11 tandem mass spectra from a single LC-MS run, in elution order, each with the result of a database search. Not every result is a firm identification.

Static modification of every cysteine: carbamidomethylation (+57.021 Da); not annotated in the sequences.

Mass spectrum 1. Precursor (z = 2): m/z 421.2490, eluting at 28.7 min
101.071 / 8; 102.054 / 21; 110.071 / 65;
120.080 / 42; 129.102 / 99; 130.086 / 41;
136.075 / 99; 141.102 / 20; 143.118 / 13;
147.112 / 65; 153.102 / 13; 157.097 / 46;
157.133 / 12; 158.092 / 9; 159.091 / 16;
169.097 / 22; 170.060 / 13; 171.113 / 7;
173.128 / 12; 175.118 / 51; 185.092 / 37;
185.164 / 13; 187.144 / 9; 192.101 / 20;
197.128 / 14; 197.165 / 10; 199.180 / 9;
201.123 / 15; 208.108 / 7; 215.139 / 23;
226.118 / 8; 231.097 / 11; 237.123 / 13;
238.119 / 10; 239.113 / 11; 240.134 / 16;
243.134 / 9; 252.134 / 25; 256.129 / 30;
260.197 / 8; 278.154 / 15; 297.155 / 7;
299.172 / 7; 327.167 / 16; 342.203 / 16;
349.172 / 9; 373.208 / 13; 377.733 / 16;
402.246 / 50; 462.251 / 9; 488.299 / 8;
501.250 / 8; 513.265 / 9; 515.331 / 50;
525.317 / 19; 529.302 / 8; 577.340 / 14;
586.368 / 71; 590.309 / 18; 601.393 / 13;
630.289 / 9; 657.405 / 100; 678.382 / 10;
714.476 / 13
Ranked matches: no confident match

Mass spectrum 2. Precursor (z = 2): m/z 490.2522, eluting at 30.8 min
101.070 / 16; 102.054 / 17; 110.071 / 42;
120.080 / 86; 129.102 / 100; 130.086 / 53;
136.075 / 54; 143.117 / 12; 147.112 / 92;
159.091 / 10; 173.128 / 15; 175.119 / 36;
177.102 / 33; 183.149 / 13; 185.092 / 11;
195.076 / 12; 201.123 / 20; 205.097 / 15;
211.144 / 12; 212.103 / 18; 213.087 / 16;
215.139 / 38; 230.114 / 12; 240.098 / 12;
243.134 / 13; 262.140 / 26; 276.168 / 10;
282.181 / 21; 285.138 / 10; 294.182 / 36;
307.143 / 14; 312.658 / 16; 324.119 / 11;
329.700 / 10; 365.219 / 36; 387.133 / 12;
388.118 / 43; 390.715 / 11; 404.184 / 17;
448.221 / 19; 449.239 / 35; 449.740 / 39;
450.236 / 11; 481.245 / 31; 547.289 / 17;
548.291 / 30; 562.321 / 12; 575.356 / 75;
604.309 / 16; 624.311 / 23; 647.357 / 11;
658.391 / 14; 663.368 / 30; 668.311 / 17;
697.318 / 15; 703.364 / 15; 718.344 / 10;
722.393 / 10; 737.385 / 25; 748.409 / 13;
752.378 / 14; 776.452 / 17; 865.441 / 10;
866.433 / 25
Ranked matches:
* QEM(ox)PLAFK [probable, 85%]
Mods: oxidation on M3
Calculated monoisotopic mass: 978.4845 Da
Matched intensity: 44%
Bond coverage: 5 of 7
Order taken from the database: Q1-E2, P4-L5
Peak annotations: [(101.070, "a1"), (102.054, "imm(E)"), (120.080, "imm(F)"), (129.102, "y1-H2O"), (130.086, "y1-NH3"), (147.112, "y1"), (230.114, "a2"), (240.098, "b2-H2O"), (282.181, "internal-PLA"), (294.182, "y2"), (365.219, "y3"), (387.133, "b3-H2O"), (388.118, "b3-NH3"), (481.245, "precursor-H2O++"), (575.356, "y5"), (658.391, "y6-CH4SO"), (668.311, "b6-H2O"), (722.393, "y6")]

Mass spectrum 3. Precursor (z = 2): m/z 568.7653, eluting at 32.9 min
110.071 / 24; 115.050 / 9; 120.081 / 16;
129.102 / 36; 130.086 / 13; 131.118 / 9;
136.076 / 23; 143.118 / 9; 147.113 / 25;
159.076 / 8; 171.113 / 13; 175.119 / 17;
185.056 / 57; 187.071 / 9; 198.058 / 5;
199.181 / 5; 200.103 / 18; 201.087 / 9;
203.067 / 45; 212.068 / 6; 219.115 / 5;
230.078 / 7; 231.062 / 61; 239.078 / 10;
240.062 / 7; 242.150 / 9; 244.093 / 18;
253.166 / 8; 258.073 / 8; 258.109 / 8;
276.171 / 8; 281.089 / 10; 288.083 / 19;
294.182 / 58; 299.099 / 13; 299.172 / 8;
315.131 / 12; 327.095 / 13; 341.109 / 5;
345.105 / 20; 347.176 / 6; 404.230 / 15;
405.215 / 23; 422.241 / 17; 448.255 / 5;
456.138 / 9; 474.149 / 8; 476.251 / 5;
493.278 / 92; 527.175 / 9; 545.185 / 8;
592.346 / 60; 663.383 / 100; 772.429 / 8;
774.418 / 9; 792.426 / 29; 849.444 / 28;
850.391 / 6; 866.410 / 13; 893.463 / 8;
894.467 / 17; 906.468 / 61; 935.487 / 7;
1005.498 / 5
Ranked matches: not identified

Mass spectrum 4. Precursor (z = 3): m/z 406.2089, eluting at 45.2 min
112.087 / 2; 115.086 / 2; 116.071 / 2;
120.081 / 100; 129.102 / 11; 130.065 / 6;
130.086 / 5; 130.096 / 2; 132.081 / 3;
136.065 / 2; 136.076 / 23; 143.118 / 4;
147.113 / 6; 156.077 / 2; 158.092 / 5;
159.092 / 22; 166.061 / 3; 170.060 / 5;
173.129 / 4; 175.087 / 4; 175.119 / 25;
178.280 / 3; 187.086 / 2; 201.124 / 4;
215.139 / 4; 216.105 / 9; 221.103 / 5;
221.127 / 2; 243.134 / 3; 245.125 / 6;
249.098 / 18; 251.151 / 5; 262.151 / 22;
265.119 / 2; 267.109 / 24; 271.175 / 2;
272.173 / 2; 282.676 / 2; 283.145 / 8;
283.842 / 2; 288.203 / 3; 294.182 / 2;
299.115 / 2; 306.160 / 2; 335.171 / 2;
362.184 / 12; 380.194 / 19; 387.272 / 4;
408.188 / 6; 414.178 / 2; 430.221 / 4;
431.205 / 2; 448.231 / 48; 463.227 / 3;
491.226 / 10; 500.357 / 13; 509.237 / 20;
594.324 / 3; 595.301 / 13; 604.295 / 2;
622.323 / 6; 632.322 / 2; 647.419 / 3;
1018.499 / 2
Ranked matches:
* EHLELFWSR [secure, 98%]
Mods: none
Calculated monoisotopic mass: 1215.6037 Da
Matched intensity: 70%
Bond coverage: 7 of 8
Order taken from the database: E1-H2
Peak annotations: [(112.087, "imm(R-NH3)"), (120.081, "imm(F)"), (158.092, "y1-NH3"), (159.092, "imm(W)"), (175.119, "y1"), (215.139, "internal-LE-CO"), (216.105, "y3-NH3++"), (243.134, "internal-LE"), (245.125, "y2-NH3"), (249.098, "b2-H2O"), (251.151, "internal-HL"), (262.151, "y2"), (267.109, "b2"), (362.184, "b3-H2O"), (380.194, "b3"), (430.221, "y3-H2O"), (431.205, "y3-NH3"), (448.231, "y3"), (491.226, "b4-H2O"), (509.237, "b4"), (594.324, "a5"), (595.301, "y4"), (622.323, "b5")]

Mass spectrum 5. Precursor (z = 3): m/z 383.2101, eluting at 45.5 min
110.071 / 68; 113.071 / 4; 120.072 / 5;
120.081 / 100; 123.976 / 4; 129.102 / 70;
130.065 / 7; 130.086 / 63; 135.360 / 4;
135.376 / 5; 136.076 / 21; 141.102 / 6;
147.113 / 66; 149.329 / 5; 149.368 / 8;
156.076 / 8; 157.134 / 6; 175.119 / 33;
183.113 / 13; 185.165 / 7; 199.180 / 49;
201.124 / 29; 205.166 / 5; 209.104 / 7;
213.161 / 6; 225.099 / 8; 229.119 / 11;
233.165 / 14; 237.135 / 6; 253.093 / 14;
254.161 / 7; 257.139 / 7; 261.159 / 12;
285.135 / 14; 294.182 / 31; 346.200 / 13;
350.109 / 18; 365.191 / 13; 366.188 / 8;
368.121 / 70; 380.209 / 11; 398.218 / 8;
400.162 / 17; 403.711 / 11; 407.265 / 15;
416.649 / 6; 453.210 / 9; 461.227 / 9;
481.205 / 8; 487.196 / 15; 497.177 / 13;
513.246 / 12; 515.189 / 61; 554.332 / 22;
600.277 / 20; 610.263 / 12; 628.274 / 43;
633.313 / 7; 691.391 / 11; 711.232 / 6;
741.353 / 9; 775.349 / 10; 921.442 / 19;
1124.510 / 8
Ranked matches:
* LVEDHFLFK [secure, 99%]
Mods: none
Calculated monoisotopic mass: 1146.6073 Da
Matched intensity: 45%
Bond coverage: 7 of 8
Order taken from the database: L1-V2
Peak annotations: [(110.071, "imm(H)"), (120.081, "imm(F)"), (129.102, "y1-H2O"), (130.086, "y1-NH3"), (147.113, "y1"), (185.165, "a2"), (213.161, "b2"), (294.182, "y2"), (346.200, "y5++"), (398.218, "internal-HFL"), (400.162, "internal-DHF"), (403.711, "y6++"), (407.265, "y3"), (481.205, "internal-VEDH"), (513.246, "internal-DHFL"), (554.332, "y4"), (691.391, "y5"), (741.353, "b6")]

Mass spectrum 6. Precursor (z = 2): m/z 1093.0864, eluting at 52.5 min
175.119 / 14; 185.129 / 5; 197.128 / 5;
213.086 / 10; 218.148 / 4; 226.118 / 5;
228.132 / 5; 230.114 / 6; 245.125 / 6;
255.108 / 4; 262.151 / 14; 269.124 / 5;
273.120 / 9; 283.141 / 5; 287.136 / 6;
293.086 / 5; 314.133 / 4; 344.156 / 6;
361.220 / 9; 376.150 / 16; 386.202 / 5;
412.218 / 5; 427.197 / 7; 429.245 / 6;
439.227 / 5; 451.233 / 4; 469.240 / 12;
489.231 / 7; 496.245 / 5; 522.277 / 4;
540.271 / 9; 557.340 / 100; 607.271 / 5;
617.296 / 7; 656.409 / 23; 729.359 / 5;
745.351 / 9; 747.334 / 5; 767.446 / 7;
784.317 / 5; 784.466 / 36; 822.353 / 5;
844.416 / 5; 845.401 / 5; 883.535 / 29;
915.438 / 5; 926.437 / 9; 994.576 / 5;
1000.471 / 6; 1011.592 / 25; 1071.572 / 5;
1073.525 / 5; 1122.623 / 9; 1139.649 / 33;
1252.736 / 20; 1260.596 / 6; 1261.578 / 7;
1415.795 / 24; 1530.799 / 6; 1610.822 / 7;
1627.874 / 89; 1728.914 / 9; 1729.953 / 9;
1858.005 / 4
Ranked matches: none found

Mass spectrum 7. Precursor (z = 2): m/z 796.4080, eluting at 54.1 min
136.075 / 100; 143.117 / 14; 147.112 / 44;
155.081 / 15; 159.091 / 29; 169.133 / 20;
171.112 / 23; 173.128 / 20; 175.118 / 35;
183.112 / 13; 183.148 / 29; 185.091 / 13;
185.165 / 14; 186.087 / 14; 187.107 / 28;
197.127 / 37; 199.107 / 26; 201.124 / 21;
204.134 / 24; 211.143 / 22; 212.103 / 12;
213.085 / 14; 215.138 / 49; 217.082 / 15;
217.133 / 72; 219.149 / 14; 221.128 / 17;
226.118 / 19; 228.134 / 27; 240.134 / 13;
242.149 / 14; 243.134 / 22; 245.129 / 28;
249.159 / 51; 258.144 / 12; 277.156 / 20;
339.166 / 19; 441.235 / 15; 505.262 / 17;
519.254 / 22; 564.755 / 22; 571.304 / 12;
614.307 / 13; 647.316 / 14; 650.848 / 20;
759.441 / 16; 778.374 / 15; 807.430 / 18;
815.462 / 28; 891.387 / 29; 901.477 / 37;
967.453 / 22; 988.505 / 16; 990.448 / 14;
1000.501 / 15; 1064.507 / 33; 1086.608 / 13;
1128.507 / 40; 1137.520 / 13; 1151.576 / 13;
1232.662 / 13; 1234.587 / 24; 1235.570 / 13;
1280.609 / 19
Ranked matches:
* TPLEYSPWLSDVGK [probable, 85%]
Mods: none
Calculated monoisotopic mass: 1590.7930 Da
Matched intensity: 26%
Bond coverage: 8 of 13
Order taken from the database: T1-P2, P7-L9, S10-V12
Peak annotations: [(136.075, "imm(Y)"), (147.112, "y1"), (159.091, "imm(W)"), (171.112, "a2"), (187.107, "y2-NH3"), (199.107, "b2"), (204.134, "y2"), (441.235, "b4"), (505.262, "y5"), (901.477, "y8"), (988.505, "y9"), (1151.576, "y10"), (1280.609, "y11")]

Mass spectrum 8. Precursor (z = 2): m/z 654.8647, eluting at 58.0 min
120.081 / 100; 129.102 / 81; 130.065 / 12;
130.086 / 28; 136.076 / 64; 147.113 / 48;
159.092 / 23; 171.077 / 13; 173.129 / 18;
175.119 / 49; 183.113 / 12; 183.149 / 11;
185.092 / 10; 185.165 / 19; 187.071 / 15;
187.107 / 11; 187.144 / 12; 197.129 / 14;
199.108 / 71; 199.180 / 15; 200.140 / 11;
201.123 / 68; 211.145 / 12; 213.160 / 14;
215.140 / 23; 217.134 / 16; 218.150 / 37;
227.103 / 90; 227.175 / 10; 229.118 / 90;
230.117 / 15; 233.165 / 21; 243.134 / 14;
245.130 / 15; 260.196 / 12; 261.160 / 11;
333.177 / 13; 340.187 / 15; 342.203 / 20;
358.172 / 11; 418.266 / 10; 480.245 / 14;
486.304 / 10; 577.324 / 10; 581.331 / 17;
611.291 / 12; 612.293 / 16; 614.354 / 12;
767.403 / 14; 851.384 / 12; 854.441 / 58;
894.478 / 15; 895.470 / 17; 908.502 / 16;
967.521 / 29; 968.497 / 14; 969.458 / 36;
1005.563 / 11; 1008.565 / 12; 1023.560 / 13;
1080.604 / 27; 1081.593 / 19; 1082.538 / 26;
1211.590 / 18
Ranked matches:
* VELLSWYSAIK [secure, 99%]
Mods: none
Calculated monoisotopic mass: 1307.7125 Da
Matched intensity: 37%
Bond coverage: 8 of 10
Order taken from the database: V1-E2, S8-A9
Peak annotations: [(129.102, "y1-H2O"), (130.086, "y1-NH3"), (136.076, "imm(Y)"), (147.113, "y1"), (159.092, "imm(W)"), (201.123, "a2"), (229.118, "b2"), (260.196, "y2"), (342.203, "b3"), (418.266, "y4"), (581.331, "y5"), (767.403, "y6"), (854.441, "y7"), (967.521, "y8"), (1080.604, "y9")]

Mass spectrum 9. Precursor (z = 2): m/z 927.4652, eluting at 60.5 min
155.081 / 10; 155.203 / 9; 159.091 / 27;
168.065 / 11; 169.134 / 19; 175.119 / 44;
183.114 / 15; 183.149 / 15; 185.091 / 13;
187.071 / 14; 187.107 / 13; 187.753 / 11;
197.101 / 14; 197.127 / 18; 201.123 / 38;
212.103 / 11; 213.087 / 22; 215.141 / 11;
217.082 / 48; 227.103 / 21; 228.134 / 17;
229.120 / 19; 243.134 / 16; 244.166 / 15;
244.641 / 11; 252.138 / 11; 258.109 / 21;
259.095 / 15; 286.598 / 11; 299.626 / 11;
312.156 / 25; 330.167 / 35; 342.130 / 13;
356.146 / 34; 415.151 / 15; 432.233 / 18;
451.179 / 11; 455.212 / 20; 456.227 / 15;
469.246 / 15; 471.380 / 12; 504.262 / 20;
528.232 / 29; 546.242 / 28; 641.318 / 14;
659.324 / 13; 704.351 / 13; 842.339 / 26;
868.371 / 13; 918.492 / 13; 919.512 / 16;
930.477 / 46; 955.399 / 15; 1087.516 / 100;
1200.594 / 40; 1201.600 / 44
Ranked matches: unidentified

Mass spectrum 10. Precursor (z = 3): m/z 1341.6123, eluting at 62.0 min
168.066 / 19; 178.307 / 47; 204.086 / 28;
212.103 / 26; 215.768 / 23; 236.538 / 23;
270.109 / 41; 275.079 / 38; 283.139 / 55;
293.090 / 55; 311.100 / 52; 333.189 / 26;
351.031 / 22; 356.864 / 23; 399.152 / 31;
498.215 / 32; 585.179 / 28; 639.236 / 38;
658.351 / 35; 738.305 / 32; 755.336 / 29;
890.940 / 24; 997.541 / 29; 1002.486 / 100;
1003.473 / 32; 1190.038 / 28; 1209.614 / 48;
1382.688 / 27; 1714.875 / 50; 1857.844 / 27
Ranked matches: none found

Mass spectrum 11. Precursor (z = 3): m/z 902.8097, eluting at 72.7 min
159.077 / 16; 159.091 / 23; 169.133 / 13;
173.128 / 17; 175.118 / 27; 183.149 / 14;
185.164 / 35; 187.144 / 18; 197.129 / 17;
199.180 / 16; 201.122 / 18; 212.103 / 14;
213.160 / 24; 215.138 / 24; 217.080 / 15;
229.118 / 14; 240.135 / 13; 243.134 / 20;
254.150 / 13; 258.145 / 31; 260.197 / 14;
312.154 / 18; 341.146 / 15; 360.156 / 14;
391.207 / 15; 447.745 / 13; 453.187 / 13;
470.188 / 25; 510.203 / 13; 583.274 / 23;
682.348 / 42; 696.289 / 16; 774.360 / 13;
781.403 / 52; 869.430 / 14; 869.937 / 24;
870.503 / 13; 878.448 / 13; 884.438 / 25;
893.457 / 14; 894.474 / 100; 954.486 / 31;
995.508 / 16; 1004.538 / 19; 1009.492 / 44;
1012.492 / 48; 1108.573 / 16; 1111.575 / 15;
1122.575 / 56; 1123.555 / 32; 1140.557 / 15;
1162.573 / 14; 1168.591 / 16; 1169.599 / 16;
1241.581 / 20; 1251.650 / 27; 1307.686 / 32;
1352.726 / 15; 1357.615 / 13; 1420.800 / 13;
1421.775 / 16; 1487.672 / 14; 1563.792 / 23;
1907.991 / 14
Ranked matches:
* VGTLDTLVGLSDDLGKLDGFVESVTR [probable, 90%]
Mods: none
Calculated monoisotopic mass: 2705.4123 Da
Matched intensity: 32%
Bond coverage: 10 of 25
Order taken from the database: V1-T3, D5-V8, G9-L10, S11-D13, G15-K16, G19-T25
Peak annotations: [(175.118, "y1"), (240.135, "b3-H2O"), (258.145, "b3"), (447.745, "y8++"), (869.430, "y16++"), (869.937, "y16++ M+1"), (894.474, "y8"), (954.486, "y18++"), (995.508, "y19-NH3++"), (1009.492, "y9"), (1122.575, "y10"), (1168.591, "y22++"), (1307.686, "y12"), (1420.800, "y13"), (1907.991, "y18")]

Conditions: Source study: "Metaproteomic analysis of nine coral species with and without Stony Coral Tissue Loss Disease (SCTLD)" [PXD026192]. Enzyme: trypsin. Acquisition was done on Orbitrap Fusion Lumos.